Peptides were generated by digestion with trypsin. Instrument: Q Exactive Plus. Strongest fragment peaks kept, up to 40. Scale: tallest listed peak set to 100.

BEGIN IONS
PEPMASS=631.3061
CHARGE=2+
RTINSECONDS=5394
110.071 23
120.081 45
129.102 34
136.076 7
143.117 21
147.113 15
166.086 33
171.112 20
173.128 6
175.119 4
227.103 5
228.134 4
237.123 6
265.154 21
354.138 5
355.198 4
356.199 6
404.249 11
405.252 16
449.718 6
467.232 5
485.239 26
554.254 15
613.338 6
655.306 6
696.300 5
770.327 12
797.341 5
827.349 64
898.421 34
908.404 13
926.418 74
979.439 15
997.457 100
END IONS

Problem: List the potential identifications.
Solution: SITHDTDGVAVF, 0.99

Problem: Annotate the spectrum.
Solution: 110.071 -> imm H | 120.081 -> imm F | 143.117 -> int. VA-CO | 166.086 -> y1 | 171.112 -> int. VA | 173.128 -> a2 | 228.134 -> int. GVA | 265.154 -> y2 | 354.138 -> int. THD | 554.254 -> b5 | 655.306 -> b6 | 770.327 -> b7 | 827.349 -> b8 | 898.421 -> a9 | 908.404 -> b9-H2O | 926.418 -> b9 | 979.439 -> b10-H2O | 997.457 -> b10